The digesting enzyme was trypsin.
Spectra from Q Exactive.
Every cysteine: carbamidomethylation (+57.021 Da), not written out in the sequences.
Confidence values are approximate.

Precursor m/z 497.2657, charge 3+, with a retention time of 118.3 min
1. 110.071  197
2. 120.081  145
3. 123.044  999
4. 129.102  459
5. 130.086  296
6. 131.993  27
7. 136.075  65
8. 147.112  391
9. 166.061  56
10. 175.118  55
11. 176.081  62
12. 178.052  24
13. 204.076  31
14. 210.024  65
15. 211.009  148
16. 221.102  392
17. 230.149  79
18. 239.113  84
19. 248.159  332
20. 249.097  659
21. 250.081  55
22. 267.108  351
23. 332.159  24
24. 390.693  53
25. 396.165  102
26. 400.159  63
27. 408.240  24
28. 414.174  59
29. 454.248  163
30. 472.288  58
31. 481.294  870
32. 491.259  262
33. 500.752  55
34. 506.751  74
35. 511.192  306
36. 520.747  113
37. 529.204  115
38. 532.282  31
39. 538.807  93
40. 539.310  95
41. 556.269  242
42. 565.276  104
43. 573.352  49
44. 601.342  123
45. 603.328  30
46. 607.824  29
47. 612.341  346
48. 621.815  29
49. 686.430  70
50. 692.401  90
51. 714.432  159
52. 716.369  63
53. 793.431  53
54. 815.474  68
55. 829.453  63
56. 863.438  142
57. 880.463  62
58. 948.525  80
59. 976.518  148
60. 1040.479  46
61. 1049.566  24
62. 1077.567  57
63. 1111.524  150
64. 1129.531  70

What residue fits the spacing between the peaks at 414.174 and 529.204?
Gap: 115.030 | Match: aspartate (D) | Residue mass: 115.027

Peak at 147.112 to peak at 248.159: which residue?
Peak-to-peak difference 101.047; matches threonine (T), residue mass 101.048.

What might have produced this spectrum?
1) EHFDLRPYAITK: 99%

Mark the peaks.
imm. H (110.07), imm. F (120.08), y1-H2O (129.10), y1-NH3 (130.09), imm. Y (136.08), y1 (147.11), y2-H2O (230.15), a2 (239.11), y2 (248.16), b2-H2O (249.10), b2 (267.11), int. PYA (332.16), b6-H2O^2 (390.69), b3-H2O (396.17), int. HFD (400.16), b3 (414.17), y11^3 (454.25), y8-H2O^2 (472.29), y8^2 (481.29), precursor-H2O^3 (491.26), b4-H2O (511.19), b8-H2O^2 (520.75), b4 (529.20), y9^2 (538.81), y9^2 iso1 (539.31), b9-H2O^2 (556.27), b9^2 (565.28), y10^2 (612.34), b10^2 (621.82), y6 (692.40), b9-H2O (1111.52), b9 (1129.53)